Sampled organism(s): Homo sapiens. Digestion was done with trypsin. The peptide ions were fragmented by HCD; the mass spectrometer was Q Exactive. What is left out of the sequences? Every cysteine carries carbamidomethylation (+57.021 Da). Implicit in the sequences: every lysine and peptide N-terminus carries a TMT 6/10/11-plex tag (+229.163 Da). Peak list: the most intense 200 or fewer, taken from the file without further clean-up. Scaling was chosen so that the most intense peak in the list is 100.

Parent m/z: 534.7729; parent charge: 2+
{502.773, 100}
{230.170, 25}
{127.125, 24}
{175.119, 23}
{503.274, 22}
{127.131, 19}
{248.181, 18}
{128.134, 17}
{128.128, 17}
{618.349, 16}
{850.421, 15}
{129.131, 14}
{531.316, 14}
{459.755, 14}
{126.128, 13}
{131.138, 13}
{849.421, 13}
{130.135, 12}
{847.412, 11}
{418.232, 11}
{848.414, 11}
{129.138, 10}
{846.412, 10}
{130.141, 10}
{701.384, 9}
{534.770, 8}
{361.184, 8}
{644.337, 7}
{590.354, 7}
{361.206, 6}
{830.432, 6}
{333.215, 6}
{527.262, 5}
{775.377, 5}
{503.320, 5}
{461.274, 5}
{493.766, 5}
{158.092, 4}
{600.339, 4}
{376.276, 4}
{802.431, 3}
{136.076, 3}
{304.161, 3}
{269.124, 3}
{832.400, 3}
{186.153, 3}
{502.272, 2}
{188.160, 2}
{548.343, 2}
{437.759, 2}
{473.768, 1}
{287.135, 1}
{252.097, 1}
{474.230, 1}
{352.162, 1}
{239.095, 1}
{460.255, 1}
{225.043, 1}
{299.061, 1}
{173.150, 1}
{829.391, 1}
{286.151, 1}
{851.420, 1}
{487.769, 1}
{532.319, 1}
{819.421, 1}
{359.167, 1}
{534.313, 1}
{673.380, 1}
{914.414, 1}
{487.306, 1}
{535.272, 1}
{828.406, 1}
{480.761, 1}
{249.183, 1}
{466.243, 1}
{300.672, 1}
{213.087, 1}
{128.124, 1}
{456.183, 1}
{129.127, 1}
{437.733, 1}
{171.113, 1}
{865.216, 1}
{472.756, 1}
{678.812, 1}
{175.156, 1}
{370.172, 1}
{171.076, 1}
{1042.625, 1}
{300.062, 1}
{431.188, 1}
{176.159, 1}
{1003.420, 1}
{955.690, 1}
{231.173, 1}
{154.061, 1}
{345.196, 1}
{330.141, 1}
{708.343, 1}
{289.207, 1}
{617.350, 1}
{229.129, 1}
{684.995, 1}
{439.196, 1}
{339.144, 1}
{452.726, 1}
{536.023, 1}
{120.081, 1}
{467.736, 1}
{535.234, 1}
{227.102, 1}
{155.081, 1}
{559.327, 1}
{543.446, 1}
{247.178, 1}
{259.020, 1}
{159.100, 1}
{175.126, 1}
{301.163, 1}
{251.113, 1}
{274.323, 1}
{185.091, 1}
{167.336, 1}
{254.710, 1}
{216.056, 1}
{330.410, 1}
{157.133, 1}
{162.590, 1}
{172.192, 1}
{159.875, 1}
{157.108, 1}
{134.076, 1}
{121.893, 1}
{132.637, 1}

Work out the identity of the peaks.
[(126.13, "tag reporter"), (127.13, "tag reporter"), (127.13, "tag reporter"), (128.12, "tag reporter"), (128.13, "tag reporter"), (128.13, "tag reporter"), (129.13, "tag reporter"), (129.13, "tag reporter"), (129.14, "tag reporter"), (130.14, "tag reporter"), (130.14, "tag reporter"), (131.14, "tag reporter"), (157.11, "y1-18"), (158.09, "y1-17"), (175.12, "y1"), (230.17, "cleaved tag"), (231.17, "cleaved tag isotope"), (286.15, "y2-18"), (287.14, "y2-17"), (304.16, "y2"), (333.22, "a1"), (361.21, "b1"), (418.23, "b2"), (474.23, "y4-64"), (502.77, "parent-64^2+"), (503.27, "parent-64^2+ isotope"), (503.32, "a3"), (531.32, "b3"), (532.32, "b3 isotope"), (534.77, "parent^2+"), (535.27, "parent^2+ isotope"), (590.35, "a4"), (600.34, "b4-18"), (618.35, "b4"), (644.34, "y6-64"), (701.38, "b5-64"), (830.43, "b6-64")]

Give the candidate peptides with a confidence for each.
MGLSM(ox)ER
P(correct): 0.99

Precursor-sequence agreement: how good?
Calculated m/z: 534.7726; error: +0.6 ppm.